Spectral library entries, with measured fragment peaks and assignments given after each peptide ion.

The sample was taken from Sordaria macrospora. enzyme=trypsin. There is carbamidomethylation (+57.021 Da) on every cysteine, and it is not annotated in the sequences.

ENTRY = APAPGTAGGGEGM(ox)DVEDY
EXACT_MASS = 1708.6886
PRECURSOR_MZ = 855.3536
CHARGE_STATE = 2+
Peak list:
136.076   48 "Y immonium"
141.102   11 "a2"
165.054   18
169.097   33 "b2"
182.081   100 "y1"
187.108   30 "internal-DV-CO"
199.071   7
215.103   15 "internal-DV"
227.066   16 "internal-ED-H2O"
229.118   8 "internal-VE"
237.087   6
240.134   45 "b3"
245.076   19 "internal-ED"
251.102   18
262.070   10
279.098   9 "y2-H2O"
297.107   52 "y2"
320.090   27 "internal-GM(ox)D"
327.165   7 "internal-APGT"
344.141   12
362.137   9 "internal-M(ox)DV"
398.203   7
408.140   13 "y3-H2O"
426.149   8 "y3"
462.717   6
477.244   8 "b6-H2O"
495.258   13 "b6"
525.133   14
548.282   9 "b7-H2O"
561.748   9
566.295   25 "b7"
584.739   14
597.281   7
620.190   10
627.275   16
680.340   12 "b9"
691.242   12
737.350   9 "b10"
778.369   6
848.375   6 "b11-H2O"
866.401   44 "b11"
882.356   11
905.407   6 "b12-H2O"
923.423   26 "b12"
928.344   9
946.355   43
1017.398   6
1018.429   9
1046.436   7
1052.443   8 "b13-H2O"
1070.461   8 "b13"
1071.458   18
1121.471   6
1122.489   12
1168.469   6
1175.466   9
1185.489   67 "b14"
1257.535   7
1267.526   7
1284.538   6 "b15"
1285.551   20
1290.504   10
1414.603   11
1529.613   7
Confidence in the match: 99%

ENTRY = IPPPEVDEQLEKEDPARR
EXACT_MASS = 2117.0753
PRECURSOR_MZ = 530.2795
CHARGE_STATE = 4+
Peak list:
167.117   1 "internal-PP-CO"
168.066   1
175.119   7 "y1"
183.149   10 "a2"
195.112   1 "internal-PP"
199.108   3 "internal-PE-CO"
203.103   8
211.144   6 "b2"
227.102   6 "internal-PE"
231.098   9
288.203   1
307.673   1 "y5^2"
324.155   1 "internal-PPE"
343.207   2
441.197   1 "internal-PEVD"
474.283   2
482.282   5 "y4-NH3"
499.310   65 "y4"
538.252   2 "internal-PPEVD"
604.636   7
621.832   1
631.313   2
635.300   2 "internal-PPPEVD"
686.355   1
700.378   20
705.826   2
743.868   1 "b13-H2O^2"
754.356   2
793.403   2
795.352   1
811.398   2
829.419   9
871.471   5 "y7"
906.452   7
987.427   1
1000.518   5 "y8"
1086.498   1
1113.606   5 "y9"
1312.597   7
1370.700   5 "y11"
1409.638   12
1485.726   7 "y12"
1584.796   12 "y13"
1695.815   2 "y14-H2O"
1713.835   12 "y14"
1793.873   4 "y15-NH3"
1810.892   52 "y15"
1889.918   2 "y16-H2O"
1907.944   100 "y16"
2005.010   16 "y17"
Confidence in the match: 90%

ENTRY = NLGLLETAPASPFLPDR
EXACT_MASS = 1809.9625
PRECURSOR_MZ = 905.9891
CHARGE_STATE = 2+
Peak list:
129.102   2
136.075   3
143.118   3 "internal-LG-CO"
155.081   2 "internal-TA-H2O"
171.112   3 "internal-LG"
173.092   3 "internal-TA"
175.119   12 "y1"
183.112   2
200.139   11 "a2"
211.107   2 "b2-NH3"
226.118   3
227.175   2 "internal-LL"
228.134   32 "b2"
233.127   2
243.134   2 "internal-LE"
254.149   3
270.107   2
272.160   2
284.195   4 "internal-LGL"
285.155   34 "b3"
288.118   2
325.186   2
353.218   3
370.243   4 "a4"
381.214   5 "b4-NH3"
387.198   19 "y3"
398.240   16 "b4"
413.237   1 "internal-GLLE"
424.253   1
466.300   3
482.259   2
494.297   2 "b5-NH3"
510.262   1
511.322   5 "b5"
527.281   2 "y10-NH3^2"
548.272   3
613.336   3 "internal-PASPFL"
623.338   5 "b6-NH3"
643.344   3
661.351   4
724.392   3 "b7-NH3"
739.334   3
744.407   13 "y6"
777.411   3
795.430   5 "b8-NH3"
812.442   1 "b8"
831.427   5 "y7"
902.462   2 "y8"
982.503   2 "y9-NH3"
999.520   100 "y9"
1001.513   2
1070.566   22 "y10"
1090.542   2
1171.605   18 "y11"
1172.619   39
1204.613   2
1205.605   4
1283.648   5
1300.649   25 "y12"
1301.652   25 "y12 M+1"
1413.742   17 "y13"
1414.745   25 "y13 M+1"
1527.813   4
1584.845   8
Confidence in the match: 99%